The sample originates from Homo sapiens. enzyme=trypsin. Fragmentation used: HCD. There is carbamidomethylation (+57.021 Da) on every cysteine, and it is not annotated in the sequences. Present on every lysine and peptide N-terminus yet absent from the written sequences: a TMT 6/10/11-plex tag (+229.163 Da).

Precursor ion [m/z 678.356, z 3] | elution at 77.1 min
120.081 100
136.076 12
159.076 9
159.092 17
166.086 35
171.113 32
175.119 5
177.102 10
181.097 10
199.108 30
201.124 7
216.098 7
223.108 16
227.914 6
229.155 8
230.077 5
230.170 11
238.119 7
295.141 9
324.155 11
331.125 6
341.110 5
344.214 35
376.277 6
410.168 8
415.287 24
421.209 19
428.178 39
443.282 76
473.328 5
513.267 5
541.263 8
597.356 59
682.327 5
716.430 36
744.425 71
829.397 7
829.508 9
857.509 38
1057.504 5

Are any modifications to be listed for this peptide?
None.

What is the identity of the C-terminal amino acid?
Phenylalanine (F)

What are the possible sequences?
NVPGFLPTNDLSQPTGF
Confidence: 99%

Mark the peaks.
  120.081 Imm-F
  159.076 internal TG
  166.086 y1
  171.113 internal PT-CO
  181.097 internal PT-H2O
  199.108 internal PT
  201.124 internal LS
  216.098 internal TN
  223.108 y2
  230.077 internal ND
  230.170 intact tag
  324.155 y3
  331.125 internal TND
  344.214 b1
  415.287 a2
  421.209 y4
  428.178 internal PTND
  443.282 b2
  541.263 internal PTNDL
  597.356 b4
  716.430 a5
  744.425 b5
  829.508 a6
  857.509 b6

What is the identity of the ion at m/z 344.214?
The ion observed at m/z 344.214 is b1. It represents the first residue (N), charge 1+.

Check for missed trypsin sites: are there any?
Missed sites: 0.